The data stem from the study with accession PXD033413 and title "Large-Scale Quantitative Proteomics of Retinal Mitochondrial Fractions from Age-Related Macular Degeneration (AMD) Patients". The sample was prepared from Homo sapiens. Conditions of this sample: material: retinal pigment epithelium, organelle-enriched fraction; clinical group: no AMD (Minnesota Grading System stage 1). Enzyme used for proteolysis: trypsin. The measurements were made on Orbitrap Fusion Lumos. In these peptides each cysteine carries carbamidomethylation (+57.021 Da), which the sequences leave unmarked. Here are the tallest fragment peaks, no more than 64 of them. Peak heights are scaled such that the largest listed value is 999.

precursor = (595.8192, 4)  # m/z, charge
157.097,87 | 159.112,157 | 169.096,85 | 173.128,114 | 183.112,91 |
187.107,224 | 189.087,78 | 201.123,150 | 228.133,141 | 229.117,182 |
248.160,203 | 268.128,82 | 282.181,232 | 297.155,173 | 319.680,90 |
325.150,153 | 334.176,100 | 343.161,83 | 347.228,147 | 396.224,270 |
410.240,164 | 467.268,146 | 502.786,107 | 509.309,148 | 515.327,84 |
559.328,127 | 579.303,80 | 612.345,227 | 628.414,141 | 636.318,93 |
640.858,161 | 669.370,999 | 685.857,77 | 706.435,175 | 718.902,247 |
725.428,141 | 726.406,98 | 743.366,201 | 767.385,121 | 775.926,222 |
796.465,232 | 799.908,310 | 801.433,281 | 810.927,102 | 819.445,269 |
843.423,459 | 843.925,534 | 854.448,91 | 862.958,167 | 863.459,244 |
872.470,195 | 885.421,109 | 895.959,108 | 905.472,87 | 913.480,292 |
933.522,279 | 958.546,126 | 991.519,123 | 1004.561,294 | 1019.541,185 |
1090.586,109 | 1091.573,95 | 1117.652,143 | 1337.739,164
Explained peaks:
* 248.160 = y2 +TK
* 347.228 = y3 +V
* 612.345 = y5 +HQ
* 725.428 = y6 +I
* 796.465 = y7 +A
* 933.522 = y8 +H
* 467.268 = y8^2
* 1004.561 = y9 +A
* 502.786 = y9^2
* 1117.652 = y10 +L
* 559.328 = y10^2
* 640.858 = y11^2 +Y
* 1337.739 = y12 +G
* 669.370 = y12^2
* 718.902 = y13^2 +V
* 775.926 = y14^2 +N
* 819.445 = y15^2 +S
* 862.958 = y16^2 +S
* 1090.586 = y21^2
* 201.123 = b2 +IS
* 810.927 = y15-NH3^2
* 854.448 = y16-NH3^2
* 183.112 = b2-H2O
* 282.181 = b3-H2O
* 410.240 = b5-H2O
* 509.309 = b6-H2O
* 173.128 = a2
* 157.097 = internal GV
* 159.112 = internal SV-CO
* 169.096 = internal SV-H2O
* 187.107 = internal SV
* 228.133 = internal QV
* 229.117 = internal VT(fo)
* 334.176 = internal GYL
* 863.459 = y16^2 isotope
Plausible peptides:
  ISVAGVT(fo)SSNVGYLAHAIHQVTK, probability 30%
  ISVAGVTS(fo)SNVGYLAHAIHQVTK, probability 5%
  something else, probability 65%
The site of the modification is ambiguous.
Measured neutral mass: 2379.248 Da